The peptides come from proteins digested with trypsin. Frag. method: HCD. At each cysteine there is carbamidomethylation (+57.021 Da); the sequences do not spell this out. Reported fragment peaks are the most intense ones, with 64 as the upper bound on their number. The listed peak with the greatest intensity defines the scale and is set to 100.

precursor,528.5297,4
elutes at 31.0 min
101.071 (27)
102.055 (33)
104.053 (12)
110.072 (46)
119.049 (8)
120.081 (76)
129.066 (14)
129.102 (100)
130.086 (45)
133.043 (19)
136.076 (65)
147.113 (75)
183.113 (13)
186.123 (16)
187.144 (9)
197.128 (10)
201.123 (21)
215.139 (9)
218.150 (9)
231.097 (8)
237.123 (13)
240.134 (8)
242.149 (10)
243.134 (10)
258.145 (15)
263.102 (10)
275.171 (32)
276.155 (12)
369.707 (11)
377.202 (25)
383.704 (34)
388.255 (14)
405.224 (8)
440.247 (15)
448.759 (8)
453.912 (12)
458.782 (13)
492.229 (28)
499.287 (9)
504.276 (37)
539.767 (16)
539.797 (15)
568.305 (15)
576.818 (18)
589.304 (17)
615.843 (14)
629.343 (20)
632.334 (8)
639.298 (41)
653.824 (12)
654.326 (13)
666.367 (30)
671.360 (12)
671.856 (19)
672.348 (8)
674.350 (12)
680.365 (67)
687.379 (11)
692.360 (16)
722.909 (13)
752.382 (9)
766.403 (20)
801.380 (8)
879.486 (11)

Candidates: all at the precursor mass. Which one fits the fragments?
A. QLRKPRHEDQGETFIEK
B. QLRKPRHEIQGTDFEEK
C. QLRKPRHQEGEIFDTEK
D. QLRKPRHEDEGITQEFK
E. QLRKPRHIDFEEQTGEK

Option: C; peptide: QLRKPRHQEGEIFDTEK.

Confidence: confident
Interpreted peaks:
mz,ion
101.071,a1
102.055,E immonium
110.072,H immonium
120.081,F immonium
129.102,y1-H2O
130.086,y1-NH3
147.113,y1
215.139,internal-EI-CO
231.097,internal-TE
242.149,b2
243.134,internal-EI
258.145,y2-H2O
263.102,internal-FD
276.155,y2
377.202,y3
453.912,b11^3+
458.782,b7^2+
492.229,y4
615.843,b10^2+
639.298,y5
671.360,b11-H2O^2+
671.856,b11-NH3^2+
680.365,b11^2+
752.382,y6